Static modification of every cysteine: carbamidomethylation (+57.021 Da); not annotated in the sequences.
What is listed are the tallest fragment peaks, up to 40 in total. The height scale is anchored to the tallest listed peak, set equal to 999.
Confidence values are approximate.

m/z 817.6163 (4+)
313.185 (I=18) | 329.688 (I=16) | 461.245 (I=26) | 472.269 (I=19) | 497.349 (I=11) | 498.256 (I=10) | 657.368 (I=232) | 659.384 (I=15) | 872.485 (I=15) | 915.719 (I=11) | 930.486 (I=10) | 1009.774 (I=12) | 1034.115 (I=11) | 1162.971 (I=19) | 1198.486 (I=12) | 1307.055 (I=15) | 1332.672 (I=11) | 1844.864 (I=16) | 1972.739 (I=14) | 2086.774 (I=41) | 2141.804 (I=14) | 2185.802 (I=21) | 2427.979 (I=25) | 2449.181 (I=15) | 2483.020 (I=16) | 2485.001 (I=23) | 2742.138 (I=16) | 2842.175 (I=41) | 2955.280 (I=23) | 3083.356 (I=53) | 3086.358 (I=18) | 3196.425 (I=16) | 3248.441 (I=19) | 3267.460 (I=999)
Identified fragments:
m/z 461.245: y4
m/z 657.368: y6
m/z 872.485: y8
m/z 472.269: y9(2+)
m/z 1844.864: y16
m/z 2842.175: y25
m/z 2955.280: y26
m/z 3083.356: y28
m/z 3196.425: y29
m/z 313.185: b4
m/z 2483.020: b23
m/z 3267.460: prec
Top candidate: ALGALVDSCAPGLCPDWDSWDASKPVTNAR and a calcium ion in place of two protons (+37.947 Da), position not fixed by the fragments
Posterior probability: 40%
Precursor neutral mass: 3266.436 Da

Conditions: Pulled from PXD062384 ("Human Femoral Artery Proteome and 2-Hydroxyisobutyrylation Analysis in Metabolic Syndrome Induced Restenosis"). This one is from Homo sapiens. Digestion enzyme: trypsin. Spectra were acquired on timsTOF Pro. These are deconvoluted peaks, so an ion of higher charge, the precursor included, can appear at its 1+ m/z.